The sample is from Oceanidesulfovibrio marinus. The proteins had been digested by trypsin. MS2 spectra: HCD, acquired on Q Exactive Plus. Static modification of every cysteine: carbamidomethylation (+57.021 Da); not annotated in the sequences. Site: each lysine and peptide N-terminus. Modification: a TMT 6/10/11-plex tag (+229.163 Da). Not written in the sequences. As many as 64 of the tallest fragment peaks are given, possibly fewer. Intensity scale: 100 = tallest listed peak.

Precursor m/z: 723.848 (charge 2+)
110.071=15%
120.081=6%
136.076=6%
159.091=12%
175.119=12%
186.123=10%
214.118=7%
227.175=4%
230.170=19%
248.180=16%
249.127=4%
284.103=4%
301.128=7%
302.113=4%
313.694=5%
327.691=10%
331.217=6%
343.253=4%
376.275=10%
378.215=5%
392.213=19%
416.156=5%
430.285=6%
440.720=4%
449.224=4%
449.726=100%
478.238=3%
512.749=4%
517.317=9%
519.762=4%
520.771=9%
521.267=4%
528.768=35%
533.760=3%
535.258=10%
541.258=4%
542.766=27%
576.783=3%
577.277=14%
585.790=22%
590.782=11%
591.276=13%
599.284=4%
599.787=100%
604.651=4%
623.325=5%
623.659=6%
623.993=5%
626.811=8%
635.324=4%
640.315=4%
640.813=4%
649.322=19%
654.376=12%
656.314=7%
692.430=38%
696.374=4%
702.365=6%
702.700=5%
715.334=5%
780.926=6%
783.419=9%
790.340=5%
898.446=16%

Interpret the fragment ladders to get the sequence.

Precursor record: m/z 723.848 | charge 2+ | neutral mass 1445.681 Da.

b ions read from the N-terminal end; the starting point is a proton (1.007):
b1 331.217: +330.210 = T with the terminal +229.16
b2 430.285: +99.068 = V
b3 517.317: +87.032 = S
b4 654.376: +137.059 = H
b5 783.419: +129.043 = E
b6 898.446: +115.027 = D
Final b -> MH+ less water: 530.23 = a stretch of undetermined residues

Result: TVSHED[530.23], incomplete where a mass is shown.

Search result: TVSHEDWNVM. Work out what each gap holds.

- WNVM: calculated 530.231, observed 530.23
Whole peptide: calculated 1445.681 Da, measured 1445.681.

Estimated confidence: 0.99
Matched peaks: 249.127 y2 +VM, 331.217 b1 +T, 430.285 b2 +V, 517.317 b3 +S, 654.376 b4 +H, 783.419 b5 +E, 392.213 b5++, 898.446 b6 +D, 449.726 b6++, 542.766 b7++ +W, 599.787 b8++ +N, 649.322 b9++ +V, 440.720 b6-H2O++, 533.760 b7-H2O++, 590.782 b8-H2O++, 591.276 b8-NH3++, 640.315 b9-H2O++, 640.813 b9-NH3++, 715.334 p-NH3++, 186.123 NV-CO internal, 214.118 NV internal, 301.128 WN internal, 302.113 DW internal, 416.156 DWN internal, 110.071 imm H, 159.091 imm W, 230.170 intact tag